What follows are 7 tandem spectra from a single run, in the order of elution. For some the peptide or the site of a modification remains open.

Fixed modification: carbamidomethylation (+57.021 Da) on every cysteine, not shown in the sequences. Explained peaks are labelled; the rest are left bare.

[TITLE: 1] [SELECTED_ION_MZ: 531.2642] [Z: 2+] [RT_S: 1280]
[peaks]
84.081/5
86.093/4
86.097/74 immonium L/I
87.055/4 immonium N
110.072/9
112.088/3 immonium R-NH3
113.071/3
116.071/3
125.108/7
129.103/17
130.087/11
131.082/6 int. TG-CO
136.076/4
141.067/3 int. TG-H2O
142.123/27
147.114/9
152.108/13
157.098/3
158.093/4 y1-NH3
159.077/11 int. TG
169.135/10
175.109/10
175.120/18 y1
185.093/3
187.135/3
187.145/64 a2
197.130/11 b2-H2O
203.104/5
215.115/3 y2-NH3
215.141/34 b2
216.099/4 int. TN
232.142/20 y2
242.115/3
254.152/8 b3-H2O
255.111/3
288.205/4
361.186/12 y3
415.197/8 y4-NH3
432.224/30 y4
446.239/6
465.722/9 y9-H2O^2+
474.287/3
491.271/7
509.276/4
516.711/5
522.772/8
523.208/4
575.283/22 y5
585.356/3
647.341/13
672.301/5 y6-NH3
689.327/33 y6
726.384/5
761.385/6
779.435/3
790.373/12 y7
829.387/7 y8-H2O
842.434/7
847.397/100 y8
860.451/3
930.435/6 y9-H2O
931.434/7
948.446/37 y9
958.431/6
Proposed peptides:
1) LTGTNE(me)AEGR: very likely, 90%
Modifications: methylation on E6
Taxon: Prevotella intermedia
Order not shown by the fragments: none

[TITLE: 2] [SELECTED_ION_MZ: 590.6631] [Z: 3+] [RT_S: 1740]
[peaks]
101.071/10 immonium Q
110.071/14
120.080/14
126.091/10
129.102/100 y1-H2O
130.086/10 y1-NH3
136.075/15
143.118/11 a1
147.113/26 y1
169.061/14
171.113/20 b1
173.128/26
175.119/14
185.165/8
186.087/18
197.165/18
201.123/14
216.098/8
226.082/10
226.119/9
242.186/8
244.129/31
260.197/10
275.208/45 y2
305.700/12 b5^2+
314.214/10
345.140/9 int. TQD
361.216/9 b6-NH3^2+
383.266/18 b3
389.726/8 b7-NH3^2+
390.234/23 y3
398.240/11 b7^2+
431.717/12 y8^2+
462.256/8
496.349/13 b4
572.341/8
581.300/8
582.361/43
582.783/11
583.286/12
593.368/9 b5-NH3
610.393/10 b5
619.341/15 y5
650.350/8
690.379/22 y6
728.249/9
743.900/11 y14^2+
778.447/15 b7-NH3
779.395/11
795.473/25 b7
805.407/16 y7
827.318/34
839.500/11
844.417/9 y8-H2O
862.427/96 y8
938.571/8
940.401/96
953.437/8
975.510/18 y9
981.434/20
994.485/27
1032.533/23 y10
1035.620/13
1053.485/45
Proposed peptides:
1) (ac)-KIVINQGLGDATQDKK: very likely, 90%
Modifications: acetylation on the N-terminus
Taxon: Prevotella intermedia
Order not shown by the fragments: T12-Q13

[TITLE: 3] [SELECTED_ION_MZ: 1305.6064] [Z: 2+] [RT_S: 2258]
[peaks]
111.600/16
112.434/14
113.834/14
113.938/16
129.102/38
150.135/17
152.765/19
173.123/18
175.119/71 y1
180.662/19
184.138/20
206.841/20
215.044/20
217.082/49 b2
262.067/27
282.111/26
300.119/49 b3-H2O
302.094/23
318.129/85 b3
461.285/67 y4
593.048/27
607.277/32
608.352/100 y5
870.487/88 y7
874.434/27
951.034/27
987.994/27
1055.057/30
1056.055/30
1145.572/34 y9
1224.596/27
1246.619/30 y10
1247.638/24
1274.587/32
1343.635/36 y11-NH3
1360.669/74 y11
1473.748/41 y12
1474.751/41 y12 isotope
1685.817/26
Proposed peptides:
1) SETISTQDM(ox)QLNTGW(diox)YVFGTKR: toss-up, 40%
2) something else: toss-up, 60%

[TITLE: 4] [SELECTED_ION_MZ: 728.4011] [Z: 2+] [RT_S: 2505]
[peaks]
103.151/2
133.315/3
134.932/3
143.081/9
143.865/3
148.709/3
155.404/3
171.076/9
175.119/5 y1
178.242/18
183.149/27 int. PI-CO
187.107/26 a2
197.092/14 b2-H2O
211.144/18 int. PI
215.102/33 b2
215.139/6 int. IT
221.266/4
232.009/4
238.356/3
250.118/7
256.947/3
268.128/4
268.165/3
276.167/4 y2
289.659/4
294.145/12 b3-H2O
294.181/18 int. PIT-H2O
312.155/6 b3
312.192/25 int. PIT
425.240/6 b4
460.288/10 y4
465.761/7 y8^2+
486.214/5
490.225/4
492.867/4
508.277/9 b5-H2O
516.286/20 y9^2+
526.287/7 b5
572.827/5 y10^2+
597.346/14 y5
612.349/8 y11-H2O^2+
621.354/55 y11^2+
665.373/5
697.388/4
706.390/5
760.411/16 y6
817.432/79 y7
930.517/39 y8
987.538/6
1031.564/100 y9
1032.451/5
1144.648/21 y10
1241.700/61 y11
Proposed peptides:
1) (+26)-TSPITLGYHALTR: likely, 80%
2) something else: long shot, 20%

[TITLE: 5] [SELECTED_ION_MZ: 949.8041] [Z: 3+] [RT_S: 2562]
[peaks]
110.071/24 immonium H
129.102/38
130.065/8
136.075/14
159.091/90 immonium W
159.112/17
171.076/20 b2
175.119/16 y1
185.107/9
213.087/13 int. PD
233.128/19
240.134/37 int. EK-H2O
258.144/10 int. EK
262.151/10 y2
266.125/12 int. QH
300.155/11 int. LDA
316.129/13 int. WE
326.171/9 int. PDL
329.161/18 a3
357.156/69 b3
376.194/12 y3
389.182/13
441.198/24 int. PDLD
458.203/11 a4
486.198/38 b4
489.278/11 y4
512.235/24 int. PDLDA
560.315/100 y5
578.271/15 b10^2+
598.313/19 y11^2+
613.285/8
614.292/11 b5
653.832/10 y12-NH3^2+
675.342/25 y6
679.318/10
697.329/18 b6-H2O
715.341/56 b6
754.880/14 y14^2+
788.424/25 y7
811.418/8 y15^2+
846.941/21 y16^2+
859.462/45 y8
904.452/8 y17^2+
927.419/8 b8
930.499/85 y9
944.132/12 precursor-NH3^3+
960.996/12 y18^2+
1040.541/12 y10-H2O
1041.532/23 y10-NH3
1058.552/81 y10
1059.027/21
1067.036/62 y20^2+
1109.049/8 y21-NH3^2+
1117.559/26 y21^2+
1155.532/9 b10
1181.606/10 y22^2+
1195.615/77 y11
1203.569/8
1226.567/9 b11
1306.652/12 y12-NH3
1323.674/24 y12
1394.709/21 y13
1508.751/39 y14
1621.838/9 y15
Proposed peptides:
1) (+26)-SGWEKTPDLDAINAQHQAALDALNSR: very likely, 90%
Modifications: an acetaldehyde adduct on the N-terminus
Order not shown by the fragments: S1-G2, P7-D8

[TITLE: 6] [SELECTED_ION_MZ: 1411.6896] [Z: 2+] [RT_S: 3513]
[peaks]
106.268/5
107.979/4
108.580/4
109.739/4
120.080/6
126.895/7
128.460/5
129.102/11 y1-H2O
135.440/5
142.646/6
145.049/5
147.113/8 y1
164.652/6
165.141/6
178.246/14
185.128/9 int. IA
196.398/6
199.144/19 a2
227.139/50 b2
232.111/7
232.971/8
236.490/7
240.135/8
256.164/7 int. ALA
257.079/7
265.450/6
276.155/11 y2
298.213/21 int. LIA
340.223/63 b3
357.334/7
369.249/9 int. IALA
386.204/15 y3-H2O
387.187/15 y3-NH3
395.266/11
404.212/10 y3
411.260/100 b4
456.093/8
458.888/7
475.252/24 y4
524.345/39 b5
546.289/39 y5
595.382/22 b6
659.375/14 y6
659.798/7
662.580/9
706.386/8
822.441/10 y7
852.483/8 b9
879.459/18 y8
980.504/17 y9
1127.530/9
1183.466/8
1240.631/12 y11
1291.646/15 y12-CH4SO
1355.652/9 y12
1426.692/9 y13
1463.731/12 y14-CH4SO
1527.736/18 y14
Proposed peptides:
1) (ac)-ALIALAGEANDDVTADLM(ox)TGYIAAQEK: very likely, 90%
Modifications: acetylation on the N-terminus and oxidation on M18
Order not shown by the fragments: A1-L2, G7-A9, N10-V13, L17-M18

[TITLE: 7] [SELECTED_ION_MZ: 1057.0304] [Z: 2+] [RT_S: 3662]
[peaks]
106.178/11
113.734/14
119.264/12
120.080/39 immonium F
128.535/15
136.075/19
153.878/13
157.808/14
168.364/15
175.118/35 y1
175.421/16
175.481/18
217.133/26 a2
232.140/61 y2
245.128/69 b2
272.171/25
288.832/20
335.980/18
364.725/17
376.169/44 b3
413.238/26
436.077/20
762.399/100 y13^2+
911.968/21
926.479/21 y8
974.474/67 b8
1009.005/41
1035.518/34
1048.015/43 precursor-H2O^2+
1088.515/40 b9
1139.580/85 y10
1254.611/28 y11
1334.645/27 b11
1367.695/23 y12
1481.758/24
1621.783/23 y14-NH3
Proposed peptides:
1) (+26)-AFMVDRIDNVFFATVEGR: very likely, 85%
2) something else: long shot, 15%
Modifications: an acetaldehyde adduct on the N-terminus
Order not shown by the fragments: A1-F2, V4-D5, F12-E16

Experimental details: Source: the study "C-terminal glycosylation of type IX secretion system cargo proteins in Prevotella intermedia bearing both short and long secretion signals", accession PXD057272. The biological material was derived from Prevotella intermedia ATCC 25611 = DSM 20706. The study characterises C-terminal glycosylation and signal cleavage of type IX secretion system cargo proteins in Prevotella intermedia, which carry short or long C-terminal signal domains. Membrane and outer membrane vesicle fractions were partially deglycosylated, separated by SDS-PAGE into gel segments and analysed by LC-MS/MS; culture fluid proteins below 10 kDa were analysed to locate cleavage sites. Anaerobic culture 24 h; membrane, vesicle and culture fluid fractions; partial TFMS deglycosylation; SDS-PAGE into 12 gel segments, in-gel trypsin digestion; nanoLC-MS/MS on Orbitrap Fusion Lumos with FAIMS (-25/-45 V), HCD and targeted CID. Sample details: strain: ATCC 25611; medium: brain-heart infusion and tryptic soy broth with hemin, vitamin K and cysteine; time: 24 h growth. Protease used: trypsin. Instrument | Orbitrap Fusion Lumos.